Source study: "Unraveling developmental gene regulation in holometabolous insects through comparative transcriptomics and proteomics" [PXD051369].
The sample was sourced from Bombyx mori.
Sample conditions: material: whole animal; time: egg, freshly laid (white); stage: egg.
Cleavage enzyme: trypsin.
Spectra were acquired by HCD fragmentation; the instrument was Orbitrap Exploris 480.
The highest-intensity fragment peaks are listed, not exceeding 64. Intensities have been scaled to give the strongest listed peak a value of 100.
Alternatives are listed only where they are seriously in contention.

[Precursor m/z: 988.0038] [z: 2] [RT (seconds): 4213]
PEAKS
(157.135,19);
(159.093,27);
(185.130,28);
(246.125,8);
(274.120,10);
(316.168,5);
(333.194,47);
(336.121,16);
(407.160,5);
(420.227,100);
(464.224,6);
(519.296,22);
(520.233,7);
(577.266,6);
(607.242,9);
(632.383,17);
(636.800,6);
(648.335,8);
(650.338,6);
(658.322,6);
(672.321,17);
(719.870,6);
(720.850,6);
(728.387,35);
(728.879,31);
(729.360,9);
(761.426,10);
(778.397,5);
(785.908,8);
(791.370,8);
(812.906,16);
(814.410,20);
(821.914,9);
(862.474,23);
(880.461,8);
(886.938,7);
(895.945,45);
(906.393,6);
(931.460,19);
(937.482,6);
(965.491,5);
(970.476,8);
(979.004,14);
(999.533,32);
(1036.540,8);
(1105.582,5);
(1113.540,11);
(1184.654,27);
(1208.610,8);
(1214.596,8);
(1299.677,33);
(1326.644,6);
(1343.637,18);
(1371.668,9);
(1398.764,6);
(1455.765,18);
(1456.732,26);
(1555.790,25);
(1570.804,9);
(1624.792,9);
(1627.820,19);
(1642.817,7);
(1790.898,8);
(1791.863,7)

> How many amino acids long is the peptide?
Length: 17 residues.

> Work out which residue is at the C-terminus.
Residue: lysine (K).

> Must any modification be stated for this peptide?
Yes. The peptide carries the following: carbamidomethylation on K9.

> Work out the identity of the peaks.
y2 = 333.194; y3 = 420.227; y4 = 519.296; y5 = 632.383; y6 = 761.426; y7 = 862.474; y8 = 999.533; y9 = 1184.654; y10 = 1299.677; y10 2+ = 650.338; y12 = 1455.765; y12 2+ = 728.387; y13 = 1570.804; y13 2+ = 785.908; y14 = 1627.820; y14 2+ = 814.410; y15 = 1790.898; y15 2+ = 895.945; y16 2+ = 931.460; b2 = 185.130; b6 = 577.266; b8 = 791.370; b10 = 1113.540; b11 = 1214.596; b12 = 1343.637; b12 2+ = 672.321; b13 = 1456.732; b14 = 1555.790; b14 2+ = 778.397; b15 = 1642.817; b15 2+ = 821.914; y2-NH3 = 316.168; y12-NH3 2+ = 719.870; y15-H2O 2+ = 886.938; b7-H2O = 658.322; b15-H2O = 1624.792; b15-H2O 2+ = 812.906; a2 = 157.135; parent-H2O 2+ = 979.004; int SW-CO = 246.125; int SW = 274.120; int YGD = 336.121; int AYGD = 407.160; Imm-W = 159.093

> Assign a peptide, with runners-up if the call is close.
- IAYGDGVDK(cam)HTELVSWK, probability 0.90